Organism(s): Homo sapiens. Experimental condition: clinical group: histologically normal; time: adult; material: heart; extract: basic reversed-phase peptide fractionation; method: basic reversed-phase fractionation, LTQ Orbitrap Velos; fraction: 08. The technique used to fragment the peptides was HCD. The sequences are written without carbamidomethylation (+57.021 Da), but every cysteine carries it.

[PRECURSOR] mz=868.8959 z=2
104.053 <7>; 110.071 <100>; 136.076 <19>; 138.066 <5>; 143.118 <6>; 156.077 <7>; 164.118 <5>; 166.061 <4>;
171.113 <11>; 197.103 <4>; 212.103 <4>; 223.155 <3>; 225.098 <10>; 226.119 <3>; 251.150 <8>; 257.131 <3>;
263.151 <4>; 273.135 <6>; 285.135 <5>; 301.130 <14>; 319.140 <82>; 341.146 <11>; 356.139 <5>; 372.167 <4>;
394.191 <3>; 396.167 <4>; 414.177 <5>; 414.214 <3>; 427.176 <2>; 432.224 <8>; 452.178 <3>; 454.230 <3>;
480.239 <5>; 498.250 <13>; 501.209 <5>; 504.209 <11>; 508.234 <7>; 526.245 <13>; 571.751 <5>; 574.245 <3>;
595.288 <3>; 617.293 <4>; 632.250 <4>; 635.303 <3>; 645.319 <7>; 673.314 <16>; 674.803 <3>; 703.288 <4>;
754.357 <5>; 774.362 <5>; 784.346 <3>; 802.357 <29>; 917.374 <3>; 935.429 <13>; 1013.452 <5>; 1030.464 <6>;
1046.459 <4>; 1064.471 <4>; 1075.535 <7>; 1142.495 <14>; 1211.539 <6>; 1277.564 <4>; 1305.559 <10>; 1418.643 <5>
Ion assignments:
m/z 319.14: y2
m/z 432.22: y3
m/z 595.29: y4
m/z 935.43: y7
m/z 1064.47: y8
m/z 1211.54: y9
m/z 674.80: y10^2+
m/z 171.11: b2
m/z 526.25: b5
m/z 673.31: b6
m/z 802.36: b7
m/z 1013.45: b9
m/z 1142.50: b10
m/z 571.75: b10^2+
m/z 1305.56: b11
m/z 1418.64: b12
m/z 301.13: y2-18
m/z 414.21: y3-18
m/z 1046.46: y8-18
m/z 508.23: b5-18
m/z 784.35: b7-18
m/z 143.12: a2
m/z 498.25: a5
m/z 645.32: a6
m/z 774.36: a7
m/z 1277.56: a11
m/z 197.10: internal-SH-28
m/z 212.10: internal-PN
m/z 223.16: internal-IH-28
m/z 225.10: internal-SH
m/z 251.15: internal-IH
m/z 285.14: internal-HF
m/z 341.15: internal-EPN
m/z 356.14: internal-MSH
m/z 372.17: internal-SHF
m/z 396.17: internal-HFE-18
m/z 414.18: internal-HFE
m/z 427.18: internal-AMSH
m/z 501.21: internal-SHFE
m/z 504.21: internal-PNEY
m/z 617.29: internal-PNEYI
m/z 754.36: internal-PNEYIH
m/z 104.05: imm. M
m/z 110.07: imm. H
m/z 136.08: imm. Y
Proposed sequence: VAMSHFEPNEYIHY (prob. 99%)
Modified residues: none
Chemical formula: C80H109N19O23S
Theoretical neutral mass: 1735.7664 Da
Error: +6.2 ppm
Intensity explained: 87%
Backbone bonds with an ion: 9 of 13
Source protein: Aconitate hydratase, mitochondrial (ACO2, Q99798)
Species: Homo sapiens
Precursor neutral mass: 1735.777 Da
Order not fixed by the main ion series: V1-A2, M3-S4, P8-N9, H13-Y14